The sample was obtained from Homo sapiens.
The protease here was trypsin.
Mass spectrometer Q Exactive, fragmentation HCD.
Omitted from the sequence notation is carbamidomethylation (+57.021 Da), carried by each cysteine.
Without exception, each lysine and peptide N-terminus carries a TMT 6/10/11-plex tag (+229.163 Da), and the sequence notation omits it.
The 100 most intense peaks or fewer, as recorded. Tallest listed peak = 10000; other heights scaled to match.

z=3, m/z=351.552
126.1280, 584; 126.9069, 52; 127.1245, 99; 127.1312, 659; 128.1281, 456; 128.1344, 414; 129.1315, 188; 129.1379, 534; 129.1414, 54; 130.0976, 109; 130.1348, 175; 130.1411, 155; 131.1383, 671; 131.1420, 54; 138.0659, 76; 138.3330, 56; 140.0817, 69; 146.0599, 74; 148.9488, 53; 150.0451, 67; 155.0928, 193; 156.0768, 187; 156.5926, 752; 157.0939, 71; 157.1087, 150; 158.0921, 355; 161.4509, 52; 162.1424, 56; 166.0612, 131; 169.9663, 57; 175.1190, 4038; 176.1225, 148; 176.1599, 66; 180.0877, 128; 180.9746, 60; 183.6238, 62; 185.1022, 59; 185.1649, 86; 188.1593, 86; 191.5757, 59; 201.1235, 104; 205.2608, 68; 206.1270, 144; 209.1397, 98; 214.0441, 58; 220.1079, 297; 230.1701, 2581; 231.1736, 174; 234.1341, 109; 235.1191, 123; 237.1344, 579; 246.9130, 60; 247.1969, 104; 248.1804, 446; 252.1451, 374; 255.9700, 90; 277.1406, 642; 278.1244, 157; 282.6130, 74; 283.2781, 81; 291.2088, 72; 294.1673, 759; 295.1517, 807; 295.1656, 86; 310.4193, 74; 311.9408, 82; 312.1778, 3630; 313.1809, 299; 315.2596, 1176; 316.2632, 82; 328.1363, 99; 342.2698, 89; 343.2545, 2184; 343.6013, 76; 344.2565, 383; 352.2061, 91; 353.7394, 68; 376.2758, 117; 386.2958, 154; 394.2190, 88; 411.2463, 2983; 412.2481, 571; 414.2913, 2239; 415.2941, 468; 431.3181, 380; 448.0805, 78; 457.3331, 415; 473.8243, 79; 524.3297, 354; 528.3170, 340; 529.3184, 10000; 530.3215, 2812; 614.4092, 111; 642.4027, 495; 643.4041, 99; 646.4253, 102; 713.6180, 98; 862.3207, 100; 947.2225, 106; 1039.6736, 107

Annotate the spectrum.
* 126.1280 = reporter
* 127.1245 = reporter
* 127.1312 = reporter
* 128.1281 = reporter
* 128.1344 = reporter
* 129.1315 = reporter
* 129.1379 = reporter
* 129.1414 = reporter
* 130.1348 = reporter
* 130.1411 = reporter
* 131.1383 = reporter
* 131.1420 = reporter
* 156.5926 = y2++
* 157.0939 = y2++ isotope
* 157.1087 = y1-H2O+
* 158.0921 = y1-NH3+
* 175.1190 = y1+
* 176.1225 = y1+ isotope
* 206.1270 = y3++
* 209.1397 = int VH-CO
* 230.1701 = whole tag
* 231.1736 = whole tag isotope
* 237.1344 = int VH
* 294.1673 = y2-H2O+
* 295.1517 = y2-NH3+
* 312.1778 = y2+
* 313.1809 = y2+ isotope
* 315.2596 = a1+
* 316.2632 = a1+ isotope
* 343.2545 = b1+
* 344.2565 = b1+ isotope
* 386.2958 = a2+
* 394.2190 = y3-NH3+
* 411.2463 = y3+
* 412.2481 = y3+ isotope
* 414.2913 = b2+
* 415.2941 = b2+ isotope
* 524.3297 = y4+
* 529.3184 = b3+
* 530.3215 = b3+ isotope
* 614.4092 = a4+
* 642.4027 = b4+
* 643.4041 = b4+ isotope

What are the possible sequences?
{"IADIVHR": "high, 99%"}

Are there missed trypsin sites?
Zero missed sites.